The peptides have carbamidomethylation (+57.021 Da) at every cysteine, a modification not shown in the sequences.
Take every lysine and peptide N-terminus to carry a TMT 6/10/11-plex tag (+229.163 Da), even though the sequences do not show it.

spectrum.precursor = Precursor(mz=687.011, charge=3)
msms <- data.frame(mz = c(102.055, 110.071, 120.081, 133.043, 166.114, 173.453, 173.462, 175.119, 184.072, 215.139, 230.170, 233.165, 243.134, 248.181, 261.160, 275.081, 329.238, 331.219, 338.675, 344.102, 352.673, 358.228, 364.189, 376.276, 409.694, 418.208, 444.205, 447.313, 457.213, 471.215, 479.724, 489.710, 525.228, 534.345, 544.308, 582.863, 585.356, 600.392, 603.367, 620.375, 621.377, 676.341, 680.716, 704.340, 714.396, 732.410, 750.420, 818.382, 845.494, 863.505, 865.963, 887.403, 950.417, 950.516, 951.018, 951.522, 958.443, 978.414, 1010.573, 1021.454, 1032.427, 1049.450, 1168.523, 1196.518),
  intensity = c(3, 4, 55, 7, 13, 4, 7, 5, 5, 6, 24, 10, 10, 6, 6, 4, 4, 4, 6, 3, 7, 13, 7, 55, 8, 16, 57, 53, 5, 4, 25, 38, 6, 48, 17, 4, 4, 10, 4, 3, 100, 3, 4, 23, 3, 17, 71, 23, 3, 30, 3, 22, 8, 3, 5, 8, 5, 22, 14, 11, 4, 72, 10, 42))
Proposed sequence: QWCNCAFLESSAK
ID confidence: very strong, 99%
Other contenders: n/a
Modified residues: only the fixed ones | Formula: C84[13C]8H141N21[15N]2O26S2 | Backbone bonds with an ion: 12 of 12 | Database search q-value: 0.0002 | From protein: Ras-related protein Rap-1A (RAP1A, P62834) | Protein positions: 137-149 | Protein's organism: Homo sapiens | Order not fixed by the main ion series: none
What each peak is:
376.28: y1
447.31: y2
534.35: y3
621.38: y4
750.42: y5
863.51: y6
1010.57: y7
358.23: b1
544.31: b2
704.34: b3
818.38: b4
978.41: b5
1049.45: b6
1196.52: b7
603.37: y4-H2O
732.41: y5-H2O
845.49: y6-H2O
1032.43: b6-NH3
676.34: a3
950.42: a5
1021.45: a6
1168.52: a7
215.14: int(LE-CO)
233.17: int(FL-CO)
243.13: int(LE)
261.16: int(FL)
275.08: int(CN)
102.06: Imm-E
120.08: Imm-F
133.04: Imm-C(cam)
230.17: cleaved tag

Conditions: Species of origin: Homo sapiens. The peptides result from digestion with trypsin. How were the spectra acquired? On Orbitrap Fusion, using HCD.